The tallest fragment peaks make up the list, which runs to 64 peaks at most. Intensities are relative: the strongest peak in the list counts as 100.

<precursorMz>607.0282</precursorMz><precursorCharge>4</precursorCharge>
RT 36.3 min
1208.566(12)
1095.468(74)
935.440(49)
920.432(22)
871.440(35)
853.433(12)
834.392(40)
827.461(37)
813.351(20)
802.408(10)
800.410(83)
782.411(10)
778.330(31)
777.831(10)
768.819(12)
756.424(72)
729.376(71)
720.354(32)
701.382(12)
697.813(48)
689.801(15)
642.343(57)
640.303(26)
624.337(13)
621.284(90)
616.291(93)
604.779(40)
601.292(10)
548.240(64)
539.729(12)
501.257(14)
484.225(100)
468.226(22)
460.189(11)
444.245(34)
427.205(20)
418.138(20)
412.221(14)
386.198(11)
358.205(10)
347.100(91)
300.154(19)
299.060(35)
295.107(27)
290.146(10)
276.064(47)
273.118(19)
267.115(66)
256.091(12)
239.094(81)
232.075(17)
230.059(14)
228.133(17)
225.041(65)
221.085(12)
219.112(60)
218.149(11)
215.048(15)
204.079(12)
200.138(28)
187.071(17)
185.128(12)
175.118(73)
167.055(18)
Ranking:
1. KATAEDLAAC(cam)DALC(cam)TNVHGHDR (confidence 0.99)
PTMs: carbamidomethylation on C10 and carbamidomethylation on C14
Calculated mass: 2424.0910 Da
Precursor mass error: -3.0 ppm
Matched intensity: 64%
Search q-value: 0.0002
Protein match: N-acetyltransferase domain-containing protein (NITMOv2_1961, A0A0K2GBQ2)
Organism: Nitrospira moscoviensis
Residues whose order the peaks leave open: K1-A2, T3-E5
Peaks accounted for: [(484.23, "y4+"), (616.29, "b6+"), (347.10, "AC(cam)D internal"), (621.28, "y5+"), (800.41, "b8+"), (1095.47, "y9+"), (175.12, "y1+"), (729.38, "b7+"), (548.24, "y9++"), (935.44, "y8+"), (697.81, "y12++"), (276.06, "C(cam)D internal"), (604.78, "y10++"), (834.39, "y7+"), (871.44, "b9+"), (720.35, "y6+"), (200.14, "b2+"), (640.30, "y11++"), (468.23, "y8++"), (813.35, "y14++"), (427.21, "y3+"), (418.14, "AAC(cam)D internal"), (273.12, "y2-NH3+"), (300.15, "DLA internal"), (187.07, "DA internal"), (232.08, "AC(cam) internal"), (501.26, "b5+"), (204.08, "AC(cam)-CO internal"), (1208.57, "y10+"), (539.73, "y9-NH3++"), (768.82, "y13-H2O++"), (701.38, "a7+"), (853.43, "b9-H2O+"), (185.13, "LA internal"), (777.83, "y13++"), (782.41, "b8-H2O+"), (290.15, "y2+")]

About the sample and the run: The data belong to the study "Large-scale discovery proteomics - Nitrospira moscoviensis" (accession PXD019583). The sample material stems from Nitrospira moscoviensis. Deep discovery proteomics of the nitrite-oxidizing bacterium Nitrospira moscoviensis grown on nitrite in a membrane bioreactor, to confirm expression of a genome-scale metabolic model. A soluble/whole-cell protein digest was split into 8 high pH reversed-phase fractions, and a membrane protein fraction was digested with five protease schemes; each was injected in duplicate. The sample: run type: fraction series; strain: M-1; genome: NZ_CP011801.1; material: cells; medium: NOB mineral salts medium with nitrite; setting: membrane bioreactor, steady state; extract: soluble protein fraction, high pH reversed-phase fractionated; fraction: high pH fraction 3. Protein cleavage by trypsin. The measurements were made on Q Exactive.